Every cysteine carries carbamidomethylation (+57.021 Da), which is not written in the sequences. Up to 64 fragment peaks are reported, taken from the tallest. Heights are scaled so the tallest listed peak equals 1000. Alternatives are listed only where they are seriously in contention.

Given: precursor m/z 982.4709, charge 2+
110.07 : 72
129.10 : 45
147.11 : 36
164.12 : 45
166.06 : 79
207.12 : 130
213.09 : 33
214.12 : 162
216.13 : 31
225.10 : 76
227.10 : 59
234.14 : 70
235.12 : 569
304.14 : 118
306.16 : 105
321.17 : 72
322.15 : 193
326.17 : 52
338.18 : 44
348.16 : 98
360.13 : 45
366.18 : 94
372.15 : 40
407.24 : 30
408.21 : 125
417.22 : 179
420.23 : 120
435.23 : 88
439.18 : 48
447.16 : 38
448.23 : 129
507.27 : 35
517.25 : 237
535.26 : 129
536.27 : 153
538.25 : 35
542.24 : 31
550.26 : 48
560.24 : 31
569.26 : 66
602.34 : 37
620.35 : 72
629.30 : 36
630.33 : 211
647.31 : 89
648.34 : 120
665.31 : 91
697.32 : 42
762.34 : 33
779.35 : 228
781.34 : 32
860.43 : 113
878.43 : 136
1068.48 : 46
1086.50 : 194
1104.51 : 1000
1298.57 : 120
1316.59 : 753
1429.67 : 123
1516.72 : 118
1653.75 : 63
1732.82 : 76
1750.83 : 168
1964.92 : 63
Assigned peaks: {"imm. H": 110.07, "y1-H2O": 129.10, "y1": 147.11, "int(PH-CO)": 207.12, "int(PD)": 213.09, "b2": 214.12, "y2-H2O": 216.13, "int(HS)": 225.10, "int(PE)": 227.10, "y2": 234.14, "int(PH)": 235.12, "int(PHS-H2O)": 304.14, "y3": 321.17, "int(PHS)": 322.15, "int(LPD)": 326.17, "int(HSL)": 338.18, "int(NEQ)": 372.15, "y4": 408.21, "a4": 420.23, "int(PHSL)": 435.23, "int(PDPE)": 439.18, "b4": 448.23, "a5": 507.27, "b5-H2O": 517.25, "b5": 535.26, "y5": 536.27, "int(PDPEV)": 538.25, "int(PEVNE)": 569.26, "a6": 620.35, "b6-H2O": 630.33, "int(PHSLPD)": 647.31, "b6": 648.34, "y6": 665.31, "int(PEVNEQ)": 697.32, "y7-NH3": 762.34, "y7": 779.35, "b8": 860.43, "y8": 878.43, "b10": 1086.50, "y10": 1104.51, "y12-H2O": 1298.57, "y12": 1316.59, "y13": 1429.67, "y14": 1516.72, "y15": 1653.75, "y16-H2O": 1732.82, "y16": 1750.83}
Candidate peptides:
  VNPHSLPDPEVNEQSSSK 0.99
Mods: none
Precursor mass error: -0.5 ppm
Explained intensity: 87%

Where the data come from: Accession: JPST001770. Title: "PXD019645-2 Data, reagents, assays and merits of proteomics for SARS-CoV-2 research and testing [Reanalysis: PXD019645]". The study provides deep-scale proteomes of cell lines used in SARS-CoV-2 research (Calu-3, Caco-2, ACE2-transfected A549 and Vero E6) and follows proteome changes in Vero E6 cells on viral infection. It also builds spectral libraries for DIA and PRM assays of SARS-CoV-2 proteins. Digestion of the proteins employed trypsin. The mass spectrometer used for acquisition was Orbitrap Fusion Lumos.